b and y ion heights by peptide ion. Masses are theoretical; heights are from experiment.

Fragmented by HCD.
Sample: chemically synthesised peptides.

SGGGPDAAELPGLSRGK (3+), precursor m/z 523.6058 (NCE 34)
145.061 / 15.0% b(2)
147.113 / 2.0% y(1)
202.082 / 6.0% b(3)
204.134 / 3.0% y(2)
259.104 / 5.0% b(4)
357.716 / 53.0% y(7)++
414.259 / 5.0% y(8)++
447.267 / 8.0% y(4)
471.183 / 2.0% b(6)
514.298 / 5.0% y(10)++
542.221 / 5.0% b(7)
549.817 / 6.0% y(11)++
560.352 / 5.0% y(5)
607.330 / 7.0% y(12)++
613.258 / 5.0% b(8)
617.373 / 25.0% y(6)
655.857 / 11.0% y(13)++
684.367 / 4.0% y(14)++
712.878 / 7.0% y(15)++
714.426 / 100.0% y(7)
741.389 / 4.0% y(16)++
742.300 / 7.0% b(9)
827.510 / 11.0% y(8)
956.552 / 8.0% y(9)
1027.589 / 7.0% y(10)
1098.627 / 3.0% y(11)
1213.654 / 1.0% y(12)

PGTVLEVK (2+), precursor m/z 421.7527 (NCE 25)
147.113 / 28.0% y(1)
155.081 / 24.0% b(2)
246.181 / 55.0% y(2)
256.129 / 14.0% b(3)
355.198 / 12.0% b(4)
375.224 / 7.0% y(3)
468.282 / 8.0% b(5)
488.308 / 20.0% y(4)
587.376 / 17.0% y(5)
597.324 / 26.0% b(6)
688.424 / 37.0% y(6)
696.393 / 6.0% b(7)
745.445 / 100.0% y(7)

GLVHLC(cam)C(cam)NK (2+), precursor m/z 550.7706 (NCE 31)
147.113 / 15.0% y(1)
171.113 / 19.0% b(2)
261.156 / 8.0% y(2)
270.181 / 5.0% b(3)
407.240 / 24.0% b(4)
416.184 / 100.0% y(6)++
421.186 / 10.0% y(3)
465.718 / 37.0% y(7)++
520.324 / 16.0% b(5)
522.260 / 5.0% y(8)++
581.217 / 37.0% y(4)
680.355 / 10.0% b(6)
694.301 / 55.0% y(5)
831.360 / 62.0% y(6)
840.385 / 10.0% b(7)
930.428 / 12.0% y(7)
954.428 / 8.0% b(8)

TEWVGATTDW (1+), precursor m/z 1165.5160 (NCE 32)
205.097 / 21.0% y(1)
231.098 / 51.0% b(2)
320.124 / 31.0% y(2)
417.177 / 100.0% b(3)
421.172 / 9.0% y(3)
516.245 / 18.0% b(4)
522.219 / 7.0% y(4)
573.267 / 12.0% b(5)
593.257 / 2.0% y(5)
644.304 / 12.0% b(6)
650.278 / 3.0% y(6)
745.352 / 4.0% b(7)
749.346 / 4.0% y(7)
935.426 / 3.0% y(8)

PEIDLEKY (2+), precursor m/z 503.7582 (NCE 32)
182.081 / 68.4% y(1)
227.103 / 100.0% b(2)
310.176 / 52.6% y(2)
340.187 / 23.7% b(3)
439.219 / 13.2% y(3)
455.214 / 65.8% b(4)
552.303 / 10.5% y(4)
568.298 / 18.4% b(5)
667.330 / 18.4% y(5)
697.340 / 15.8% b(6)
780.414 / 39.5% y(6)
825.435 / 7.9% b(7)
909.456 / 31.6% y(7)

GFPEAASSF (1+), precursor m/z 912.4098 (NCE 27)
253.118 / 3.0% y(2)
302.150 / 2.0% b(3)
340.150 / 3.0% y(3)
411.187 / 2.0% y(4)
431.193 / 9.0% b(4)
482.225 / 8.0% y(5)
502.230 / 25.0% b(5)
573.267 / 39.0% b(6)
660.299 / 20.0% b(7)
708.320 / 100.0% y(7)
747.331 / 10.0% b(8)

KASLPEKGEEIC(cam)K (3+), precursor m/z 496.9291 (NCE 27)
147.113 / 9.0% y(1)
200.139 / 5.0% b(2)
287.171 / 1.0% b(3)
307.143 / 13.0% y(2)
368.171 / 2.0% y(6)++
377.727 / 1.0% b(7)++
400.255 / 14.0% b(4)
406.237 / 2.0% b(8)++
420.228 / 7.0% y(3)
432.218 / 16.0% y(7)++
470.759 / 2.0% b(9)++
535.280 / 5.0% b(10)++
545.266 / 62.0% y(9)++
549.270 / 9.0% y(4)
591.822 / 6.0% b(11)++
601.808 / 9.0% y(10)++
626.351 / 20.0% b(6)
645.324 / 47.0% y(11)++
671.837 / 10.0% b(12)++
678.313 / 5.0% y(5)
680.842 / 100.0% y(12)++
735.334 / 44.0% y(6)
754.446 / 4.0% b(7)
863.429 / 6.0% y(7)
992.472 / 2.0% y(8)
1089.525 / 10.0% y(9)

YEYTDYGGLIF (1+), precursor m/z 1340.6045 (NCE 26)
293.113 / 13.0% b(2)
456.177 / 8.0% b(3)
557.224 / 6.0% b(4)
669.361 / 9.0% y(6)
672.251 / 31.0% b(5)
835.314 / 27.0% b(6)
892.336 / 13.0% b(7)
949.357 / 47.0% b(8)
1062.442 / 100.0% b(9)
1175.526 / 58.0% b(10)

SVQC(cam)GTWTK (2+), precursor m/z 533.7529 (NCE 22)
147.113 / 6.0% y(1)
187.108 / 48.0% b(2)
248.160 / 7.0% y(2)
315.166 / 18.0% b(3)
434.240 / 6.0% y(3)
440.703 / 100.0% y(7)++
475.197 / 5.0% b(4)
490.237 / 8.0% y(8)++
535.287 / 4.0% y(4)
592.309 / 22.0% y(5)
633.266 / 1.0% b(6)
752.340 / 52.0% y(6)
880.398 / 86.0% y(7)
920.393 / 3.0% b(8)

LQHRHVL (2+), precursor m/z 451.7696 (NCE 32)
132.102 / 3.0% y(1)
231.170 / 8.0% y(2)
242.150 / 14.0% b(2)
331.198 / 32.0% y(5)++
336.688 / 37.0% b(5)++
368.229 / 9.0% y(3)
379.209 / 6.0% b(3)
386.222 / 42.0% b(6)++
395.228 / 30.0% y(6)++
524.330 / 21.0% y(4)
535.310 / 18.0% b(4)
661.389 / 100.0% y(5)
672.369 / 45.0% b(5)
789.448 / 27.0% y(6)

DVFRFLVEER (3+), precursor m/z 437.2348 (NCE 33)
175.119 / 22.0% y(1)
215.103 / 4.0% b(2)
259.640 / 2.0% b(4)++
304.162 / 31.0% y(2)
433.204 / 22.0% y(3)
474.767 / 6.0% y(7)++
518.272 / 15.0% b(4)
532.273 / 27.0% y(4)
548.301 / 100.0% y(8)++
645.357 / 8.0% y(5)
665.341 / 8.0% b(5)
778.425 / 6.0% b(6)
792.425 / 20.0% y(6)

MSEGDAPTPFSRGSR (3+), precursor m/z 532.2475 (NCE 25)
219.080 / 23.0% b(2)
348.122 / 3.0% b(3)
403.717 / 4.0% y(7)++
405.144 / 1.0% b(4)
454.241 / 2.0% y(8)++
502.767 / 50.0% y(9)++
520.171 / 4.0% b(5)
538.286 / 57.0% y(10)++
591.208 / 2.0% b(6)
595.799 / 17.0% y(11)++
624.310 / 74.0% y(12)++
688.831 / 84.0% y(13)++
732.347 / 100.0% y(14)++

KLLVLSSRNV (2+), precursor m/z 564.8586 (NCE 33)
232.129 / 1.4% y(2)
242.186 / 22.9% b(2)
355.270 / 22.9% b(3)
388.230 / 2.9% y(3)
449.298 / 2.9% b(8)++
454.339 / 20.0% b(4)
475.262 / 10.0% y(4)
506.319 / 4.3% b(9)++
562.294 / 52.9% y(5)
567.423 / 8.6% b(5)
675.378 / 92.8% y(6)
774.447 / 71.4% y(7)
887.531 / 100.0% y(8)
1000.615 / 40.0% y(9)